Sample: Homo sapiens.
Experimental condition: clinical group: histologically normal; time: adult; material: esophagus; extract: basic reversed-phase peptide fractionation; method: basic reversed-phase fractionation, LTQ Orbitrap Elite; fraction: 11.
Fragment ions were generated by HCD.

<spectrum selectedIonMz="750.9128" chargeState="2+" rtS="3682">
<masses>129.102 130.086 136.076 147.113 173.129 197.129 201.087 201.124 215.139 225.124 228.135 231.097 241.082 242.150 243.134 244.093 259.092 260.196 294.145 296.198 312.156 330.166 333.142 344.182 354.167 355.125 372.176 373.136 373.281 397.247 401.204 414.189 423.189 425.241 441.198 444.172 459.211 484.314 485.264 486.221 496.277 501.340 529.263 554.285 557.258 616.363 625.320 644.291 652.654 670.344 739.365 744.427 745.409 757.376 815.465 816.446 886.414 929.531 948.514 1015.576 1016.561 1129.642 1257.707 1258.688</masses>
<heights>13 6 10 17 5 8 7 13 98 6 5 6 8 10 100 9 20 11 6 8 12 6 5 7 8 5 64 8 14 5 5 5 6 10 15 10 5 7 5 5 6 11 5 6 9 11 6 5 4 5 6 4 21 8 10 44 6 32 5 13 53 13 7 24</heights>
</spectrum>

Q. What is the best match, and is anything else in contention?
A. LEELSLAEN[Deamidated]QLLK
Conf.: 95%

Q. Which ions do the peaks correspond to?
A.
m/z 147.113: y1
m/z 260.196: y2
m/z 373.281: y3
m/z 501.340: y4
m/z 616.363: y5
m/z 745.409: y6
m/z 816.446: y7
m/z 929.531: y8
m/z 1016.561: y9
m/z 1129.642: y10
m/z 1258.688: y11
m/z 243.134: b2
m/z 372.176: b3
m/z 485.264: b4
m/z 129.102: y1-H2O
m/z 130.086: y1-NH3
m/z 484.314: y4-NH3
m/z 225.124: b2-H2O
m/z 354.167: b3-H2O
m/z 554.285: b5-H2O
m/z 215.139: a2
m/z 344.182: a3
m/z 173.129: int(LS-CO)
m/z 201.087: int(AE)
m/z 201.124: int(LS)
m/z 231.097: int(EE-CO)
m/z 241.082: int(EE-H2O)
m/z 242.150: int(QL)
m/z 244.093: int(N[Deamidated]Q)
m/z 259.092: int(EE)
m/z 312.156: int(ELS-H2O)
m/z 330.166: int(ELS)
m/z 355.125: int(EN[Deamidated]Q-H2O)
m/z 373.136: int(EN[Deamidated]Q)
m/z 401.204: int(SLAE)
m/z 444.172: int(AEN[Deamidated]Q)
m/z 459.211: int(EELS)
m/z 486.221: int(EN[Deamidated]QL)

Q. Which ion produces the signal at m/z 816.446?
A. The annotation at m/z 816.446 is y7, which stands for the last 7 residues (AENQLLK), charge 1+.

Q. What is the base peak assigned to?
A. The signal at m/z 243.134 corresponds to b2, namely the first 2 residues (LE), charge 1+.

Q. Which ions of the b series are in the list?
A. b2, b3 and b4.

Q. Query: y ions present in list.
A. y1, y2, y3, y4, y5, y6, y7, y8, y9, y10 and y11.